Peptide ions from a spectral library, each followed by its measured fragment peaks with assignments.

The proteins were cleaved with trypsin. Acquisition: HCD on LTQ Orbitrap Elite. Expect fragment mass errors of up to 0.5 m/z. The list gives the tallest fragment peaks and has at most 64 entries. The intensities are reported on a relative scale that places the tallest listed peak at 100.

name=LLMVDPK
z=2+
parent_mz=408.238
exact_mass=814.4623
| ProductMz | RelativeIntensity | assignment |
| :-: | :-: | :-: |
| 101.1 | 4 |  |
| 104.0 | 6 |  |
| 120.1 | 8 |  |
| 129.1 | 52 | y1-H2O |
| 130.1 | 29 |  |
| 131.1 | 3 |  |
| 136.1 | 8 |  |
| 137.1 | 3 |  |
| 147.1 | 30 | y1 |
| 157.1 | 4 |  |
| 158.1 | 3 |  |
| 169.1 | 3 |  |
| 173.1 | 3 |  |
| 199.2 | 45 | a2 |
| 200.2 | 5 |  |
| 203.1 | 4 |  |
| 217.2 | 5 |  |
| 226.2 | 14 | y2-H2O |
| 227.1 | 22 | b2 or y2-NH3 |
| 228.2 | 5 |  |
| 229.1 | 3 |  |
| 231.2 | 4 |  |
| 244.2 | 100 | y2 |
| 245.2 | 13 |  |
| 246.2 | 4 |  |
| 247.2 | 4 |  |
| 260.2 | 3 |  |
| 261.4 | 3 |  |
| 313.2 | 4 |  |
| 334.0 | 4 |  |
| 342.4 | 29 |  |
| 343.3 | 4 |  |
| 346.1 | 9 |  |
| 358.1 | 4 | b3 |
| 359.2 | 6 | y3 |
| 369.3 | 3 |  |
| 377.9 | 12 |  |
| 383.4 | 3 |  |
| 391.9 | 85 |  |
| 392.9 | 8 |  |
| 394.2 | 6 |  |
| 395.2 | 5 |  |
| 399.3 | 3 | precursor-H2O(2+) |
| 413.2 | 3 |  |
| 440.4 | 9 |  |
| 458.3 | 9 | y4 |
| 459.3 | 3 | y4 isotope |
| 488.6 | 10 |  |
| 489.5 | 8 |  |
| 494.5 | 3 |  |
| 495.4 | 4 |  |
| 516.3 | 5 |  |
| 524.6 | 65 |  |
| 525.4 | 11 |  |
| 538.6 | 16 |  |
| 539.4 | 4 |  |
| 547.1 | 6 |  |
| 589.3 | 32 | y5 |
| 590.3 | 9 | y5 isotope |
| 657.4 | 3 |  |
| 658.4 | 8 |  |
| 702.4 | 12 | y6 |
| 703.4 | 3 | y6 isotope |
| 765.4 | 3 |  |
Assignment confidence: 99%

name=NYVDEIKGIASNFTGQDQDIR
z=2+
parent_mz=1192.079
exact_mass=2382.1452
| ProductMz | RelativeIntensity | assignment |
| :-: | :-: | :-: |
| 231.2 | 15 |  |
| 250.1 | 32 | a2 |
| 274.0 | 14 |  |
| 278.2 | 32 | b2 |
| 288.2 | 72 | y2 |
| 289.1 | 18 |  |
| 300.1 | 15 |  |
| 302.0 | 36 |  |
| 377.2 | 43 | b3 |
| 449.2 | 25 |  |
| 457.2 | 19 |  |
| 475.1 | 16 | b4-NH3 |
| 522.1 | 17 |  |
| 529.9 | 21 |  |
| 531.2 | 25 | y4 |
| 593.2 | 14 | a5 |
| 621.3 | 33 | b5 |
| 624.2 | 25 |  |
| 626.4 | 30 |  |
| 650.2 | 20 |  |
| 706.0 | 18 |  |
| 734.8 | 16 |  |
| 778.7 | 13 |  |
| 780.9 | 30 |  |
| 825.4 | 22 | y15(2+) |
| 881.9 | 18 | y16(2+) |
| 899.0 | 18 |  |
| 910.4 | 19 |  |
| 919.4 | 22 | b8 |
| 932.5 | 24 | y8 |
| 946.7 | 16 | y17(2+) |
| 947.4 | 15 |  |
| 987.3 | 14 |  |
| 999.7 | 15 |  |
| 1032.5 | 23 | b9 |
| 1034.3 | 15 |  |
| 1053.6 | 23 | y19(2+) |
| 1080.6 | 22 |  |
| 1159.1 | 14 |  |
| 1175.4 | 15 |  |
| 1183.4 | 31 | precursor-H2O(2+) |
| 1184.4 | 38 |  |
| 1185.2 | 17 |  |
| 1194.2 | 17 |  |
| 1210.7 | 24 |  |
| 1272.7 | 14 |  |
| 1280.8 | 27 | y11 |
| 1281.7 | 26 | y11 isotope |
| 1340.7 | 17 |  |
| 1351.7 | 36 | y12 |
| 1352.7 | 47 |  |
| 1354.7 | 23 |  |
| 1367.7 | 14 |  |
| 1477.6 | 15 |  |
| 1521.8 | 100 | y14 |
| 1522.9 | 50 | y14 isotope |
| 1523.8 | 32 |  |
| 1608.6 | 16 |  |
| 1649.9 | 43 | y15 |
| 1650.9 | 40 | y15 isotope |
| 1652.0 | 13 |  |
| 1758.9 | 20 |  |
| 1835.8 | 21 | b17-NH3 |
| 1852.8 | 15 | b17 |
Assignment confidence: 99%

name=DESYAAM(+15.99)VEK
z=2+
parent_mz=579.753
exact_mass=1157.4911
| ProductMz | RelativeIntensity | assignment |
| :-: | :-: | :-: |
| 128.1 | 12 |  |
| 129.1 | 21 | y1-H2O |
| 135.9 | 21 |  |
| 147.1 | 14 | y1 |
| 149.0 | 13 |  |
| 152.1 | 21 |  |
| 181.1 | 16 |  |
| 185.1 | 12 |  |
| 217.0 | 100 | a2 |
| 219.1 | 36 |  |
| 223.1 | 28 |  |
| 235.1 | 15 |  |
| 243.1 | 14 |  |
| 245.1 | 85 | b2 |
| 251.1 | 66 |  |
| 252.1 | 23 |  |
| 258.1 | 19 |  |
| 267.1 | 11 |  |
| 268.2 | 11 |  |
| 276.1 | 26 | y2 |
| 277.1 | 11 |  |
| 279.2 | 24 |  |
| 285.1 | 16 |  |
| 314.1 | 30 | b3-H2O |
| 332.2 | 32 | b3 |
| 355.1 | 22 |  |
| 356.1 | 18 |  |
| 357.2 | 42 |  |
| 375.2 | 14 | y3 |
| 391.2 | 14 |  |
| 447.7 | 12 |  |
| 456.6 | 42 |  |
| 457.4 | 21 |  |
| 475.1 | 15 |  |
| 476.0 | 14 |  |
| 477.2 | 13 |  |
| 499.3 | 14 |  |
| 509.2 | 20 |  |
| 518.3 | 47 |  |
| 522.3 | 15 | y4 |
| 529.4 | 16 |  |
| 562.3 | 15 |  |
| 571.0 | 24 | precursor-H2O(2+) |
| 593.4 | 32 | y5 |
| 600.3 | 18 |  |
| 602.3 | 88 |  |
| 603.2 | 57 |  |
| 664.4 | 69 | y6 |
| 665.4 | 23 | y6 isotope |
| 713.5 | 14 |  |
| 714.3 | 11 |  |
| 731.3 | 11 |  |
| 732.3 | 18 |  |
| 763.5 | 17 |  |
| 827.5 | 41 | y7 |
| 828.6 | 15 | y7 isotope |
| 844.4 | 40 |  |
| 845.4 | 45 |  |
| 846.4 | 15 |  |
| 850.4 | 24 |  |
| 912.5 | 39 |  |
| 913.5 | 11 |  |
| 914.5 | 77 | y8 |
| 915.5 | 38 | y8 isotope |
Assignment confidence: 99%

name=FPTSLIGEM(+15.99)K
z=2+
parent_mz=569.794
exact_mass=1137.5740
| ProductMz | RelativeIntensity | assignment |
| :-: | :-: | :-: |
| 120.1 | 29 |  |
| 127.1 | 4 |  |
| 129.1 | 11 | y1-H2O |
| 130.0 | 4 |  |
| 147.1 | 9 | y1 |
| 171.1 | 8 |  |
| 183.2 | 6 |  |
| 199.1 | 10 |  |
| 211.1 | 6 |  |
| 217.2 | 27 | a2 |
| 218.1 | 5 |  |
| 230.2 | 4 |  |
| 245.1 | 20 | b2 |
| 268.0 | 5 |  |
| 284.2 | 6 |  |
| 294.2 | 13 | y2 |
| 302.1 | 5 |  |
| 310.2 | 4 |  |
| 346.1 | 7 | b3 |
| 381.1 | 6 |  |
| 399.2 | 8 |  |
| 416.2 | 8 | b4-NH3 |
| 423.2 | 4 | y3 |
| 438.5 | 8 |  |
| 447.6 | 6 |  |
| 454.5 | 4 |  |
| 464.2 | 17 |  |
| 465.0 | 8 |  |
| 473.2 | 4 |  |
| 474.4 | 5 |  |
| 480.2 | 23 | y4 |
| 481.1 | 10 | y4 isotope |
| 487.5 | 9 |  |
| 488.6 | 7 |  |
| 494.4 | 4 |  |
| 496.4 | 100 | y9(2+) |
| 500.2 | 5 |  |
| 518.4 | 5 | a5 |
| 526.3 | 5 |  |
| 528.5 | 6 |  |
| 529.4 | 12 |  |
| 538.0 | 25 |  |
| 541.4 | 7 |  |
| 546.3 | 5 | b5 |
| 551.6 | 6 |  |
| 552.5 | 6 |  |
| 560.8 | 11 | precursor-H2O(2+) |
| 561.4 | 5 |  |
| 593.3 | 19 | y5 |
| 594.3 | 5 | y5 isotope |
| 642.4 | 6 |  |
| 659.4 | 7 | b6 |
| 706.4 | 10 | y6 |
| 729.5 | 11 |  |
| 793.4 | 28 | y7 |
| 794.4 | 13 | y7 isotope |
| 830.5 | 19 |  |
| 831.5 | 4 |  |
| 894.5 | 40 | y8 |
| 895.5 | 16 | y8 isotope |
| 904.5 | 5 |  |
| 927.6 | 5 |  |
| 928.5 | 8 |  |
| 991.6 | 10 | y9 |
Assignment confidence: 99%

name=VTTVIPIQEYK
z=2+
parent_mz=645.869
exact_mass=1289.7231
| ProductMz | RelativeIntensity | assignment |
| :-: | :-: | :-: |
| 126.0 | 3 |  |
| 128.1 | 5 |  |
| 129.1 | 3 |  |
| 147.1 | 3 | y1 |
| 155.1 | 3 |  |
| 173.1 | 22 | a2 |
| 183.1 | 11 | b2-H2O |
| 185.1 | 4 |  |
| 201.1 | 18 | b2 |
| 213.2 | 4 |  |
| 266.2 | 9 |  |
| 268.2 | 3 |  |
| 284.2 | 26 | b3-H2O |
| 285.2 | 3 |  |
| 296.2 | 5 |  |
| 302.2 | 10 | b3 |
| 307.1 | 2 |  |
| 310.2 | 4 | y2 |
| 314.3 | 4 |  |
| 337.2 | 3 |  |
| 339.3 | 3 |  |
| 355.2 | 4 |  |
| 373.2 | 5 | a4 |
| 379.3 | 3 |  |
| 383.2 | 17 | b4-H2O |
| 384.3 | 3 |  |
| 389.4 | 5 | y6(2+) |
| 397.3 | 4 |  |
| 401.3 | 11 | b4 |
| 415.4 | 5 |  |
| 421.3 | 3 | y3-H2O |
| 437.3 | 3 |  |
| 439.2 | 3 | y3 |
| 440.2 | 3 |  |
| 445.9 | 6 | y7(2+) |
| 468.2 | 9 |  |
| 478.3 | 4 |  |
| 484.9 | 3 |  |
| 486.2 | 4 |  |
| 496.3 | 5 | b5-H2O |
| 503.7 | 5 |  |
| 514.4 | 3 | b5 |
| 536.8 | 4 |  |
| 537.5 | 3 |  |
| 550.3 | 3 | y4-NH3 |
| 567.3 | 7 | y4 |
| 578.5 | 7 |  |
| 579.3 | 2 |  |
| 603.3 | 2 |  |
| 628.0 | 5 |  |
| 631.3 | 5 |  |
| 637.1 | 4 |  |
| 680.4 | 2 | y5 |
| 777.5 | 100 | y6 |
| 778.4 | 35 | y6 isotope |
| 813.4 | 2 |  |
| 882.6 | 3 |  |
| 890.6 | 32 | y7 |
| 891.6 | 12 | y7 isotope |
| 989.6 | 11 | y8 |
| 990.6 | 6 | y8 isotope |
| 1090.7 | 20 | y9 |
| 1091.7 | 12 | y9 isotope |
| 1191.7 | 4 | y10 |
Assignment confidence: 99%